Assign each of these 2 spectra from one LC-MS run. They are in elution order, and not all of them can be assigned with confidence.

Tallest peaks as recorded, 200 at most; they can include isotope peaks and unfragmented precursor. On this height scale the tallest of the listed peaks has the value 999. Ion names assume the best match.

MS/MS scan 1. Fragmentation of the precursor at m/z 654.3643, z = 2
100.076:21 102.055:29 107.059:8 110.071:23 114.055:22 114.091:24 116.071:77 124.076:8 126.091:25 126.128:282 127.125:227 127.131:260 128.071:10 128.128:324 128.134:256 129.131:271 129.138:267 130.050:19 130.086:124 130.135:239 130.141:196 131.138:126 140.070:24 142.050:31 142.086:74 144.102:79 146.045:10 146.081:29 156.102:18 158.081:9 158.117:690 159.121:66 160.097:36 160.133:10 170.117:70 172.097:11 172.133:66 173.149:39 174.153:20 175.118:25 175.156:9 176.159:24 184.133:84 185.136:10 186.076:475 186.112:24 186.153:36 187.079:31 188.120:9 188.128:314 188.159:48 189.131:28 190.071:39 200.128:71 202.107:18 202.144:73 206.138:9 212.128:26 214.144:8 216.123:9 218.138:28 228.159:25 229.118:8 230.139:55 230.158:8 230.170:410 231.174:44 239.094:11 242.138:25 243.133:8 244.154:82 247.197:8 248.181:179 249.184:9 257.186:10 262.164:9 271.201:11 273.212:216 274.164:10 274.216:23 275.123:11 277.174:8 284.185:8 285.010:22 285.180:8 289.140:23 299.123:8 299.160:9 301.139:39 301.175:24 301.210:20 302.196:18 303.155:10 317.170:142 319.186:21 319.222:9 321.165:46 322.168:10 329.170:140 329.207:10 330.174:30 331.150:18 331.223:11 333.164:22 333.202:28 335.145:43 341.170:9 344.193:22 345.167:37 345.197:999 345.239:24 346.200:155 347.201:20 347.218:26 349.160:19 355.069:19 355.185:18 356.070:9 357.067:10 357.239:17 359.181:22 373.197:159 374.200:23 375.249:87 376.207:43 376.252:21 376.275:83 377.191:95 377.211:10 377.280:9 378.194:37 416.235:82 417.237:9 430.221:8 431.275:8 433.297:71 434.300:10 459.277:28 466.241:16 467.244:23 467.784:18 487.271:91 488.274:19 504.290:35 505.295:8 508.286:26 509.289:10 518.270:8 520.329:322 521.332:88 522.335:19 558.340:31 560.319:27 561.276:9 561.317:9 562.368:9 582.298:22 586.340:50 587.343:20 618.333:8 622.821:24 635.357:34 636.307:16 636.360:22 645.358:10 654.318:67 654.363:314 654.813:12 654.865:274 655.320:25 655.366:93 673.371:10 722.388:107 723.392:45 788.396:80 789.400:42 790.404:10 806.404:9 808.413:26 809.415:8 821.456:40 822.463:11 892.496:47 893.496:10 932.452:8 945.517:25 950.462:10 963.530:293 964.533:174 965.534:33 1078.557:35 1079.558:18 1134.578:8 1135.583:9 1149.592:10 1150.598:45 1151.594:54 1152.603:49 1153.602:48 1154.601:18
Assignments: y1 +K(tmt) = 376.275 | y2 +G = 433.297 | y3 +S = 520.329 | y4 +D = 635.357 | y5 +S = 722.388 | y6 +V = 821.456 | y7 +A = 892.496 | y8 +A = 963.530 | b1 +(tmt)-N(deam) = 345.197 | b2 +A = 416.235 | b3 +A = 487.271 | b4 +V = 586.340 | b5 +S = 673.371 | b6 +D = 788.396 | b8 +SG = 932.452 | y4-NH3 = 618.333 | y8-H2O = 945.517 | a3 = 459.277 | prec-H2O++ = 645.358 | prec++ = 654.363 | cleaved tag = 230.170 | tag reporter = 126.128 | tag reporter = 127.125 | tag reporter = 127.131 | tag reporter = 128.128 | tag reporter = 128.134 | tag reporter = 129.131 | tag reporter = 129.138 | tag reporter = 130.135 | tag reporter = 130.141 | tag reporter = 131.138 | cleaved tag 13C = 231.174 | b1 13C = 346.200 | b1 13C2 = 347.201 | y1 13C = 377.280 | b2 13C = 417.237 | y2 13C = 434.300 | b3 13C = 488.274 | y3 13C = 521.332 | y3 13C2 = 522.335 | b4 13C = 587.343 | y4 13C = 636.360 | prec++ 13C = 654.865 | prec++ 13C2 = 655.366 | y5 13C = 723.392 | b6 13C = 789.400 | b6 13C2 = 790.404 | y6 13C = 822.463 | y7 13C = 893.496 | y8 13C = 964.533 | y8 13C2 = 965.534
Call: (tmt)-N(deam)AAVSDSGK(tmt)
Confidence: 0.99
Mods: a TMT 6/10/11-plex tag on the N-terminus, deamidation on N1 and a TMT 6/10/11-plex tag on K9 | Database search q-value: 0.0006 | Precursor neutral mass: 1306.714 Da

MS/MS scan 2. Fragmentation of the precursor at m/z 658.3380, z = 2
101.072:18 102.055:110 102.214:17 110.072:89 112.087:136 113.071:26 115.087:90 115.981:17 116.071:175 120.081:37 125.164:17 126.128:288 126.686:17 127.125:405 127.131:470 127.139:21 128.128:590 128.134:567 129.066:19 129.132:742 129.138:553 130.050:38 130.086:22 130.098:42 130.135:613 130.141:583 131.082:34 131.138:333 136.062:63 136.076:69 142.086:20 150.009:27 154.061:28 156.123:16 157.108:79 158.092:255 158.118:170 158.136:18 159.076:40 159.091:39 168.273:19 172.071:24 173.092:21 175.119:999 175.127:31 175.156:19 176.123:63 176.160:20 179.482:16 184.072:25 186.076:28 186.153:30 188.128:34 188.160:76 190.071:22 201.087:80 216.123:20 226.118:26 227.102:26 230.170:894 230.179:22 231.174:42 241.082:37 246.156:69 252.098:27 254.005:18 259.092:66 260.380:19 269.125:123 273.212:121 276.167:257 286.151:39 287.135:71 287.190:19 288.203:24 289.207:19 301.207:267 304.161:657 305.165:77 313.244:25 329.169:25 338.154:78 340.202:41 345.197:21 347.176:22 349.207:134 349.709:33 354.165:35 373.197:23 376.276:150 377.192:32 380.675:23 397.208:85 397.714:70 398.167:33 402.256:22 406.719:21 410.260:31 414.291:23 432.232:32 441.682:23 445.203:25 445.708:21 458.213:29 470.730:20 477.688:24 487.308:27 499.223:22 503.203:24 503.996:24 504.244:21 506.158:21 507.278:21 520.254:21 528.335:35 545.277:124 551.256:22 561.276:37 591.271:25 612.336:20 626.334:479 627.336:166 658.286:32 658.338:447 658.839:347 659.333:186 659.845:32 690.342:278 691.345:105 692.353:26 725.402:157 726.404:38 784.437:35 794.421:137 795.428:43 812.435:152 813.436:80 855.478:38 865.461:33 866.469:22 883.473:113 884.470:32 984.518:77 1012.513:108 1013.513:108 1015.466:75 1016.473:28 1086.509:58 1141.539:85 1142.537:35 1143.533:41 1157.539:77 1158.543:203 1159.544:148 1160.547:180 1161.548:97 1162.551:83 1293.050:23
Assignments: y1 +R = 175.119 | y2 +E = 304.161 | y4 +AE = 504.244 | y5 +S = 591.271 | y6 +V = 690.342 | y9 +LD(-h2o)D = 1015.466 | b1 +(tmt)-A = 301.207 | b2 +L = 414.291 | b4 +D(-h2o)D = 626.334 | b5 +V = 725.402 | b6 +S = 812.435 | b7 +A = 883.473 | b8 +E = 1012.513 | y1-H2O = 157.108 | y1-NH3 = 158.092 | y2-H2O = 286.151 | y2-NH3 = 287.135 | b6-H2O = 794.421 | b7-H2O = 865.461 | a1 = 273.212 | a6 = 784.437 | a7 = 855.478 | a8 = 984.518 | prec++ = 658.338 | internal SA-CO = 131.082 | internal SA = 159.076 | internal AE-CO = 173.092 | internal AE = 201.087 | internal EE-H2O = 241.082 | internal EE = 259.092 | imm(E) = 102.055 | imm(R-NH3) = 112.087 | cleaved tag = 230.170 | tag reporter = 126.128 | tag reporter = 127.125 | tag reporter = 127.131 | tag reporter = 127.139 | tag reporter = 128.128 | tag reporter = 128.134 | tag reporter = 129.132 | tag reporter = 129.138 | tag reporter = 130.135 | tag reporter = 130.141 | tag reporter = 131.138 | y1 13C = 176.123 | cleaved tag 13C = 231.174 | y2 13C = 305.165 | b4 13C = 627.336 | prec++ 13C = 658.839 | y6 13C = 691.345 | y6 13C2 = 692.353 | b5 13C = 726.404 | b6-H2O 13C = 795.428 | b6 13C = 813.436 | b7-H2O 13C = 866.469 | b7 13C = 884.470 | b8 13C = 1013.513 | y9 13C = 1016.473
Call: (tmt)-ALD(-h2o)DVSAEER
Confidence: 0.45
Other contenders: (tmt)-ALDD(-h2o)VSAEER (prob. 0.45)
The peaks do not settle the modification site.
Precursor neutral mass: 1314.661 Da

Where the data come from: Species sampled: Mus musculus. Experimental condition: strain: C57BL/6 background; material: tibialis anterior muscle; health: mixed: healthy and Duchenne muscular dystrophy models; time: 16 weeks of age; multiplexed genotypes: wild type, mdx, mdx52 (3 mice each); fraction: IEF fraction 07. Peptides were produced with trypsin as the protease. Spectra from Q Exactive, fragmentation method HCD.